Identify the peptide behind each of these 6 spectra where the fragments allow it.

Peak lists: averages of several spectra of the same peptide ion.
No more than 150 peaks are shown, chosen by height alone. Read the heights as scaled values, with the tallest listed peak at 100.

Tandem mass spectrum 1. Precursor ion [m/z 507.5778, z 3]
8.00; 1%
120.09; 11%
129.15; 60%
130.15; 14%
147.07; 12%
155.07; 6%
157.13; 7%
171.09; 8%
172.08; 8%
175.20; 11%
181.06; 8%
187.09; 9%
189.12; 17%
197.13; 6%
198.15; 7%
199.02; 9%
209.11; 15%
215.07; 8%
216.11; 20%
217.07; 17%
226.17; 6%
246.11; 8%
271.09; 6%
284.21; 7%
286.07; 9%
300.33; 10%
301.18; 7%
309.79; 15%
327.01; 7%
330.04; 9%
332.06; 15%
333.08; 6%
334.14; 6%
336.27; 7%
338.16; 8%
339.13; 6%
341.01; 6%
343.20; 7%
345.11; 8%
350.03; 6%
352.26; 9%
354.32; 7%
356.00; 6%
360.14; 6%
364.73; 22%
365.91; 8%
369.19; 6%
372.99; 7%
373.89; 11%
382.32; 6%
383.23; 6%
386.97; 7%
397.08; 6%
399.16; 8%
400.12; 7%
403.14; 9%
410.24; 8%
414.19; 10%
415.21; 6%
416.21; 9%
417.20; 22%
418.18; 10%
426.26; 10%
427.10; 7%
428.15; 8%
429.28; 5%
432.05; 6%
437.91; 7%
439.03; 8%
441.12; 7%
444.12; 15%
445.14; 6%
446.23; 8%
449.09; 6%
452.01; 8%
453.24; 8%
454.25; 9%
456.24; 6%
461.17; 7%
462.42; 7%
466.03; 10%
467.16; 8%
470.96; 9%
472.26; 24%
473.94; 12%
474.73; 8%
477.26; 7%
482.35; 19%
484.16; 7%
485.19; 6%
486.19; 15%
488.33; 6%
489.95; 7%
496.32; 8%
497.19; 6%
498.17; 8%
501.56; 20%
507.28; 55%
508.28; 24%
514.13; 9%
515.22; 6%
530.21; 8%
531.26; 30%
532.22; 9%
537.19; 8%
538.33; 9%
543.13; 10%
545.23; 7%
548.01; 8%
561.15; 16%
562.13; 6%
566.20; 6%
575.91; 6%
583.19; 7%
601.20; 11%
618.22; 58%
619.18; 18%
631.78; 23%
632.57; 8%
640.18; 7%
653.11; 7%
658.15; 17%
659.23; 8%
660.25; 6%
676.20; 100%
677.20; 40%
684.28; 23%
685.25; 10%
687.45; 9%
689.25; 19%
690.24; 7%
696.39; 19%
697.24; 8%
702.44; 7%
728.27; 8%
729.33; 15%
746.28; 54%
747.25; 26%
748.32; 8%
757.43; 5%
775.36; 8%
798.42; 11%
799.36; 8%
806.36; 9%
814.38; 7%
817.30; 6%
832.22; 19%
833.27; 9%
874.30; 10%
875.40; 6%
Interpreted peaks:
147.07 y1
246.11 y2
360.14 y3
417.20 y4
531.26 y5
618.22 y6
689.25 y7
746.28 y8
373.89 y8++
538.33 y11++
216.11 b2
446.23 b4
561.15 b5
676.20 b6
775.36 b7
832.22 b8
129.15 y1-H2O
399.16 y4-H2O
514.13 y5-NH3
601.20 y6-NH3
199.02 b2-NH3
428.15 b4-H2O
543.13 b5-H2O
658.15 b6-H2O
345.11 b3 or y7++
532.22 y5 isotope
562.13 b5 isotope
619.18 y6 isotope
659.23 b6-H2O isotope
677.20 b6 isotope
690.24 y7 isotope
747.25 y8 isotope
833.27 b8 isotope
Top hit: KSETDDVGASNGNVK
Confidence: 99%
Elemental formula: C60H101N19O27; Monoisotopic mass: 1519.7114 Da; Intensity explained: 38%

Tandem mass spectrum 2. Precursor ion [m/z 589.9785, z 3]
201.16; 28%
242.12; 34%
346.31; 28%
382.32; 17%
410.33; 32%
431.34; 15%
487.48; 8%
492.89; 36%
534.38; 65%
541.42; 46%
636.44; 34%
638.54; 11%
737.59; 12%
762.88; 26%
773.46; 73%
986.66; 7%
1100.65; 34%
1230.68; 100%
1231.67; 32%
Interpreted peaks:
534.38 y4
492.89 y8++
1230.68 y10
762.88 y14-H2O++
541.42 y9-H2O++ or y15-H2O+++
1231.67 y10 isotope
Top hit: GAPAAAVMDLVHTYVPR
Confidence: 60%
Could also be: other - 40%

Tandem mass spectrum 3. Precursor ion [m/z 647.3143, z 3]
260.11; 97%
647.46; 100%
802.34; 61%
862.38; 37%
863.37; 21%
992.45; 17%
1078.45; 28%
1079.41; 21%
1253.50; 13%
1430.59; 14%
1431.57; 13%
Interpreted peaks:
260.11 y2
862.38 y7
1253.50 y10
802.34 b7
1078.45 b9
863.37 y7 isotope
1079.41 b9 isotope
Top hit: HLTSTFDFEETKEDIK
Confidence: 90%
Elemental formula: C86H130N20O31; Monoisotopic mass: 1938.9211 Da; Intensity explained: 66%; Species: Zea mays

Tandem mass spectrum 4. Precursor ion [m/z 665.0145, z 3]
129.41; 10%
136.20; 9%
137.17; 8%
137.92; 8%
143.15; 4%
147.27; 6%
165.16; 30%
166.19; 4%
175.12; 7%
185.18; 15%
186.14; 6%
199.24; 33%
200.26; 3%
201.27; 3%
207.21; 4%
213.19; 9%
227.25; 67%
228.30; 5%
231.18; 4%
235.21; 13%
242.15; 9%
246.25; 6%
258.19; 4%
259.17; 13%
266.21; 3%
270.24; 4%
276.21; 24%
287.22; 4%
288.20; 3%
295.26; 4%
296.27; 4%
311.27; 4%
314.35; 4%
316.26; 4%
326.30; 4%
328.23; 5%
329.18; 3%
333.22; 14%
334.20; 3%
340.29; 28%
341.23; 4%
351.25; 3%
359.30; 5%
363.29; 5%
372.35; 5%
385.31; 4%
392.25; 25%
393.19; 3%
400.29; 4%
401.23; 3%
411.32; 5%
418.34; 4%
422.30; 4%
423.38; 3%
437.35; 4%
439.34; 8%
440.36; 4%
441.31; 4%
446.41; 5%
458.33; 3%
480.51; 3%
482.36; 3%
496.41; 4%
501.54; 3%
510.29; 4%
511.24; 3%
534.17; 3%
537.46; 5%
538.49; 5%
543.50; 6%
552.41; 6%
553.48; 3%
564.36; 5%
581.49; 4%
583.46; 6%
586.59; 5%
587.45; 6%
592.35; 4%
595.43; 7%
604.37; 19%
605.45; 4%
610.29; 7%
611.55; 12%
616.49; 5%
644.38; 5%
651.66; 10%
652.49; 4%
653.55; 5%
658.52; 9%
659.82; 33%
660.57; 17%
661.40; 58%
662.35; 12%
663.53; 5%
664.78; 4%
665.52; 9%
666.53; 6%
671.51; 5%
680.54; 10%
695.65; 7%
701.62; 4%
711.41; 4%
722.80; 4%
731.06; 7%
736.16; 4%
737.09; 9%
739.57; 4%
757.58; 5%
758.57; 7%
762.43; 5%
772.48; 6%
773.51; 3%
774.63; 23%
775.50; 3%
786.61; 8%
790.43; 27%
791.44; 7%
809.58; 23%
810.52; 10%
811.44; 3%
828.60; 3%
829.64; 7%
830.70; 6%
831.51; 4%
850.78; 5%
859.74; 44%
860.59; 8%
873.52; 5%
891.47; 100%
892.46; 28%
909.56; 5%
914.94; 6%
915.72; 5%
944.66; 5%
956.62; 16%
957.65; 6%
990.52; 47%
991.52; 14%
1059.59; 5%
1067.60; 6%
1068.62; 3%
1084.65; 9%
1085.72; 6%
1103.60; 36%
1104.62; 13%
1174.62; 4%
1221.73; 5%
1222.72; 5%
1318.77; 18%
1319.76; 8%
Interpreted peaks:
147.27 y1
246.25 y2
359.30 y3
496.41 y4
583.46 y5
809.58 y7
956.62 y8
1084.65 y9
1221.73 y10
611.55 y10++
1318.77 y11
659.82 y11++
774.63 y14++
859.74 y16++
276.21 b2
333.22 b3
604.37 b6
772.48 b8
909.56 b9
258.19 b2-H2O
259.17 b2-NH3
891.47 b9-H2O
605.45 b6 isotope
773.51 b8 isotope
810.52 y7 isotope
892.46 b9-H2O isotope
957.65 y8 isotope
1085.72 y9 isotope
1319.76 y11 isotope
Top hit: FQGISAAPHQFPESHLVK
Confidence: 98%
Elemental formula: C92H137N25O25; Monoisotopic mass: 1992.0217 Da; Intensity explained: 32%

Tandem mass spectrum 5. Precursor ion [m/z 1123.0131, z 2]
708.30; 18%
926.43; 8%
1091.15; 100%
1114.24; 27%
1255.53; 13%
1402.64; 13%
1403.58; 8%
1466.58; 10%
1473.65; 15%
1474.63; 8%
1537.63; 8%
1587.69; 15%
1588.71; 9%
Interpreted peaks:
1466.58 y13
1537.63 y14
708.30 b6
926.43 b8
1474.63 b13
1114.24 parent-H2O++
Top hit: IETLHNAFNSAM[+15.9949]ESTGYTSR
Confidence: 60%
Could also be: other - 40%

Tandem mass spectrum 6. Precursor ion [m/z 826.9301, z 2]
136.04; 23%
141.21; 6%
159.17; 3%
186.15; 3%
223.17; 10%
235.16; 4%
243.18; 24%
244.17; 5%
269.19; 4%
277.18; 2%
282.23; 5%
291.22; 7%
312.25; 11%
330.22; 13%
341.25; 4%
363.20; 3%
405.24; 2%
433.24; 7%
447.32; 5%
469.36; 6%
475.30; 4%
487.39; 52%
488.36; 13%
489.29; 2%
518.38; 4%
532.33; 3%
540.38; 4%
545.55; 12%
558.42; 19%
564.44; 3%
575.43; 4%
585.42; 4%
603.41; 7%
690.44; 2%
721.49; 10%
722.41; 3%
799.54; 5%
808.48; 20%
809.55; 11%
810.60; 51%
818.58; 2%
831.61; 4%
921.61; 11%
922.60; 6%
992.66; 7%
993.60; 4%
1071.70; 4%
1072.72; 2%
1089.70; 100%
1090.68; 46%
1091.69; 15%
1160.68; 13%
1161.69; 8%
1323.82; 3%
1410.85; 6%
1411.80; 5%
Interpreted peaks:
291.22 y3
487.39 y5
558.42 y6
721.49 y7
808.48 y8
921.61 y9
992.66 y10
1089.70 y11
545.55 y11++
1160.68 y12
1323.82 y13
1410.85 y14
243.18 b2
330.22 b3
564.44 b5
469.36 y5-H2O
540.38 y6-H2O
1071.70 y11-H2O
312.25 b3-H2O
475.30 b4-H2O
136.04 Y immonium
488.36 y5 isotope
722.41 y7 isotope
809.55 y8 isotope
922.60 y9 isotope
993.60 y10 isotope
1090.68 y11 isotope
1161.69 y12 isotope
1411.80 y14 isotope
Top hit: IESYAPALSYAPVGSK
Confidence: 99%
Elemental formula: C76H117N17O24; Monoisotopic mass: 1651.8457 Da; Intensity explained: 73%

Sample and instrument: Sample from Zea mays. Dissociation method: HCD. MS2 resolution: low (0.5 m/z tolerance).